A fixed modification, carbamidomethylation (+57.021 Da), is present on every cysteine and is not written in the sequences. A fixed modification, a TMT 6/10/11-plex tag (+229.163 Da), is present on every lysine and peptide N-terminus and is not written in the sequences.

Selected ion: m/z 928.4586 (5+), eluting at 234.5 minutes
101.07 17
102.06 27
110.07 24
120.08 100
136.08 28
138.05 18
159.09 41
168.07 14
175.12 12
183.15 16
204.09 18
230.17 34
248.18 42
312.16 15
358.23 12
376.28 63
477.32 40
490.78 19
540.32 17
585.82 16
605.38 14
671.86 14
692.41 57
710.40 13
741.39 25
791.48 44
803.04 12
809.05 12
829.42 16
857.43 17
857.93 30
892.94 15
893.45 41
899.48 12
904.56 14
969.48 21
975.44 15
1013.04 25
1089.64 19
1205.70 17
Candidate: QPLQFHVFDAEDGATS[Phospho]PSSDTFLGSTECTLGQIVSQTK isolated at M+1 (35%) / QPLQFHVFDAEDGATSPSS[Phospho]DTFLGSTECTLGQIVSQTK isolated at M+1 (10%) / QPLQFHVFDAEDGATSPSSDTFLGS[Phospho]TECTLGQIVSQTK isolated at M+1 (10%) / QPLQFHVFDAEDGATSPS[Phospho]SDTFLGSTECTLGQIVSQTK isolated at M+1 (10%) / something unlisted (35%)
Localization is not certain.
Observed mass: 4637.257 Da (M+1 peak)
Annotated peaks (top candidate):
376.28,y_1
477.32,y_2
605.38,y_3
692.41,y_4
791.48,y_5
904.56,y_6
1089.64,y_8
358.23,b_1
490.78,b_6(2+)
540.32,b_7(2+)
857.43,b_13(2+)
892.94,b_14(2+)
101.07,imm(Q)
102.06,imm(E)
110.07,imm(H)
120.08,imm(F)
230.17,tag ion
857.93,b_13(2+) M+1
893.45,b_14(2+) M+1

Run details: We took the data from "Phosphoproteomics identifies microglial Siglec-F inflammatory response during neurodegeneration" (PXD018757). The sample is from Mus musculus. Experimental condition: method: TMT labelled, phosphopeptide enrichment, LC-MS/MS. The digesting enzyme was trypsin. Method used for fragmentation: HCD.